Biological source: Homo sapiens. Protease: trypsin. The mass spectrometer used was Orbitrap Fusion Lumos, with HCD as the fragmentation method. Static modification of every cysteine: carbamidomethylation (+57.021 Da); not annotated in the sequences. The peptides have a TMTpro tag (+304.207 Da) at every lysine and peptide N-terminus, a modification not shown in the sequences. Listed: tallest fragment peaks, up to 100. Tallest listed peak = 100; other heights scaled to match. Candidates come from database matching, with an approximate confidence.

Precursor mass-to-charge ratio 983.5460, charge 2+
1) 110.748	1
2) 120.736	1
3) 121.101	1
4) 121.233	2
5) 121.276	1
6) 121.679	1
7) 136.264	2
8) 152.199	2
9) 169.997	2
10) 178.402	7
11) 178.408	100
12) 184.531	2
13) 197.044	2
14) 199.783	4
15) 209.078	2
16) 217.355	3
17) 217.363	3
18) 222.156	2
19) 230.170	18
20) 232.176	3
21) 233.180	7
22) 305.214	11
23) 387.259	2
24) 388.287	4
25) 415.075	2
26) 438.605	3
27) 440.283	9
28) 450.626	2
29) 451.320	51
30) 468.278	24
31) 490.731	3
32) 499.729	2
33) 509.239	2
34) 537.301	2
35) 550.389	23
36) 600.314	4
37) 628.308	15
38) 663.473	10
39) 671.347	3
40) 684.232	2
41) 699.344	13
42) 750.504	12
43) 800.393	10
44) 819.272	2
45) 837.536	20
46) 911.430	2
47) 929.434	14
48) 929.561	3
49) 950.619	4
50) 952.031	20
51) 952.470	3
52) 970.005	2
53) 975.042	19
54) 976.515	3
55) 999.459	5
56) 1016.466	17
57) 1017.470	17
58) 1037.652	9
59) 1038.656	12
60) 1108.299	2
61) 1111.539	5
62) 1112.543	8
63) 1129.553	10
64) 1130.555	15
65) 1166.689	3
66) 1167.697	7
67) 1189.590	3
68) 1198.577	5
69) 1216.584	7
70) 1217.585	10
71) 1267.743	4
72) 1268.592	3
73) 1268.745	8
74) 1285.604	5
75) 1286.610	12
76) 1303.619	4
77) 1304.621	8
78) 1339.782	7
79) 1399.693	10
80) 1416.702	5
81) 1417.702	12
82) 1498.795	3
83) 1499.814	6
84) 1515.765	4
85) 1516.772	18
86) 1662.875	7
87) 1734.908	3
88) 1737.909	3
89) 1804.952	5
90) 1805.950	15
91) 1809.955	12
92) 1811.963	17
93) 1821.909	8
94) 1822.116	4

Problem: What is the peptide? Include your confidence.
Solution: YCATESLSSLVK, 0.99

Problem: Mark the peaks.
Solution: {"y1 +K": 451.320, "y2 +V": 550.389, "y3 +L": 663.473, "y4 +S": 750.504, "y5 +S": 837.536, "y6 +L": 950.619, "y7 +S": 1037.652, "y8 +E": 1166.689, "y9 +T": 1267.743, "b1 +Y": 468.278, "b2 +C": 628.308, "b3 +A": 699.344, "b4 +T": 800.393, "b5 +E": 929.434, "b6 +S": 1016.466, "b7 +L": 1129.553, "b8 +S": 1216.584, "b9 +S": 1303.619, "b10 +L": 1416.702, "b11 +V": 1515.765, "b5-H2O": 911.430, "b7-H2O": 1111.539, "b8-H2O": 1198.577, "b9-H2O": 1285.604, "a1": 440.283, "a2": 600.314, "a3": 671.347, "cleaved tag": 305.214, "b6 isotope": 1017.470}

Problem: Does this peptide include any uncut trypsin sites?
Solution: No site was missed.